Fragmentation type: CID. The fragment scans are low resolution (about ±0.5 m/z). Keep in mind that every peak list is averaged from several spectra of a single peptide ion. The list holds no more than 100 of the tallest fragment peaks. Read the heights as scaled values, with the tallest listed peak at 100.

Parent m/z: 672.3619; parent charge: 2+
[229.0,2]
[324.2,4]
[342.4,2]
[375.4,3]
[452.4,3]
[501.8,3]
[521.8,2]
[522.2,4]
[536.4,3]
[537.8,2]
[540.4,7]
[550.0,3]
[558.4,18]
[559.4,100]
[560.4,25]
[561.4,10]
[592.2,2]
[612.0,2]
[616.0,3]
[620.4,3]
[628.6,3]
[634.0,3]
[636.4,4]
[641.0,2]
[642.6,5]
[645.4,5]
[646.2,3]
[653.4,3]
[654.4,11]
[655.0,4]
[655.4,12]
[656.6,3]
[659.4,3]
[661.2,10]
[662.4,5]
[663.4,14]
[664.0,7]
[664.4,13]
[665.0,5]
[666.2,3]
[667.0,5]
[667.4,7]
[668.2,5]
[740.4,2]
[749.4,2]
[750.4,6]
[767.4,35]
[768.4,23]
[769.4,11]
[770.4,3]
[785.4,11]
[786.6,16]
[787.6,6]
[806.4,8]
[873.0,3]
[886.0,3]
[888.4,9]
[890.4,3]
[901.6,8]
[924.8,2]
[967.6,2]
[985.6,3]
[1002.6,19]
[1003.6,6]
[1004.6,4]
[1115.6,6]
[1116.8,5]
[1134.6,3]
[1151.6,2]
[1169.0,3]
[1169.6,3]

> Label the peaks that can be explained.
y3: 375.4
y5: 559.4
y7: 786.6
y8: 901.6
y9: 1002.6
y10: 1115.6
b3: 342.4
b5: 558.4
b7: 785.4
b11: 1169.6
y9-NH3: 985.6
b3-H2O: 324.2
b5-H2O: 540.4
b7-H2O: 767.4
b11-H2O: 1151.6
b6-H2O or y6-H2O: 654.4
b6-NH3 or y6-NH3: 655.4
precursor-H2O 2+: 663.4
y5 isotope: 560.4
y7 isotope: 787.6
y9 isotope: 1003.6

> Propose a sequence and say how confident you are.
EVITDNLPSSIR (confidence 0.98)